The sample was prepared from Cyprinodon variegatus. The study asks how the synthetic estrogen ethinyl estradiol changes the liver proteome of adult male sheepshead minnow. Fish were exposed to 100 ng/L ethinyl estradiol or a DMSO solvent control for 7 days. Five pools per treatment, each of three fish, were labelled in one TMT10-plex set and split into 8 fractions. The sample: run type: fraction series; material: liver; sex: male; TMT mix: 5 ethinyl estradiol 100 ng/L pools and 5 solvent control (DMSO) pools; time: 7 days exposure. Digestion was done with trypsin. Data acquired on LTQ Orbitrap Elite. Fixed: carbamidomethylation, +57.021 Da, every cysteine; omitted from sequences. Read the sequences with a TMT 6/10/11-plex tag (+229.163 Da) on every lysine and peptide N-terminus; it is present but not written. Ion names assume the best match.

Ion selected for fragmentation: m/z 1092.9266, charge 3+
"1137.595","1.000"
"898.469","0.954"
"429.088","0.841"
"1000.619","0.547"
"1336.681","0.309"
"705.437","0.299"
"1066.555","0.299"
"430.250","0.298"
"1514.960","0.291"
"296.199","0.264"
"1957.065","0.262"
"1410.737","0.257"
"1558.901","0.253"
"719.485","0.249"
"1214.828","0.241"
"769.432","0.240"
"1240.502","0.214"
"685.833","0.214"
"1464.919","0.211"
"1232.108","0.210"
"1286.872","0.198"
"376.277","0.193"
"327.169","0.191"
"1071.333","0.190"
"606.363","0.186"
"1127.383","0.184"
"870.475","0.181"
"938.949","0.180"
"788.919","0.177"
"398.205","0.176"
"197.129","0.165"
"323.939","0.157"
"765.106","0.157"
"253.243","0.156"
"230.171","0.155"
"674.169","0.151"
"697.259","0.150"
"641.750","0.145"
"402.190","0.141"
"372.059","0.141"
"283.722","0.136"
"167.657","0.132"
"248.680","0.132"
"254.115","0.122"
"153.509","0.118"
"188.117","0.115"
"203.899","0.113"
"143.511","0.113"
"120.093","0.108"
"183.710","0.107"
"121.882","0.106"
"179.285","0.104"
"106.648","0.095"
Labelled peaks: 1137.595 -> b9; 898.469 -> b6; 1000.619 -> y7; 705.437 -> y4; 1066.555 -> b8; 430.250 -> b2; 769.432 -> b5; 376.277 -> y1; 606.363 -> y3; 870.475 -> a6; 398.205 -> internal APTQ; 230.171 -> intact tag
Match: EAPLEEPAAPTQAAALTEQEPVVVTEK
Conf.: fairly confident, 90%
Modified residues: only the fixed ones
Matched intensity: 37%
Bonds covered: 9 of 26
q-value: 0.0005
Organism: Cyprinodon variegatus
Residues the ladder does not order: E1-A2, P3-E5, P7-A8, P10-E20, P21-V23, T25-E26